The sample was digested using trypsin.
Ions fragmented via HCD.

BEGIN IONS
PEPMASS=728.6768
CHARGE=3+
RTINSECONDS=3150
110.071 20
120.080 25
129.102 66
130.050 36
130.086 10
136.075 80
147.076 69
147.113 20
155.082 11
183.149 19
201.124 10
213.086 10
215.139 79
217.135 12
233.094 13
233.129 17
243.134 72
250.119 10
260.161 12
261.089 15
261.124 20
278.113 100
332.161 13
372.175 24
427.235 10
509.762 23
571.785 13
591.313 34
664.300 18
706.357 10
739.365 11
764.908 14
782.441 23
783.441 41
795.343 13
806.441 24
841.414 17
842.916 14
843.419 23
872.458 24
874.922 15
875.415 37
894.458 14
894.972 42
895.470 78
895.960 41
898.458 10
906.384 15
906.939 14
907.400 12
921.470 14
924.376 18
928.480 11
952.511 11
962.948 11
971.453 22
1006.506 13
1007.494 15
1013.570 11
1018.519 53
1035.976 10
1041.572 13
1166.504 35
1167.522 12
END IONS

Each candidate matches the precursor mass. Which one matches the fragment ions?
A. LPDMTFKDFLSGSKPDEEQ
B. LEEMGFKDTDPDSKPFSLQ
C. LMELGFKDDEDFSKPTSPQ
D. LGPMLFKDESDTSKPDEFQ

B (LEEMGFKDTDPDSKPFSLQ).

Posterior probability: 99%
Fragment annotation:
- 120.080: immonium F
- 130.050: y1-NH3
- 147.076: y1
- 215.139: a2
- 243.134: b2
- 260.161: y2
- 332.161: internal-PFS
- 372.175: b3
- 509.762: y9^2+
- 591.313: y5
- 739.365: y13^2+
- 806.441: y7
- 841.414: y15^2+
- 906.939: y16^2+
- 921.470: y8
- 962.948: b17^2+
- 971.453: y17^2+
- 1018.519: y9
- 1035.976: y18^2+
- 1166.504: b10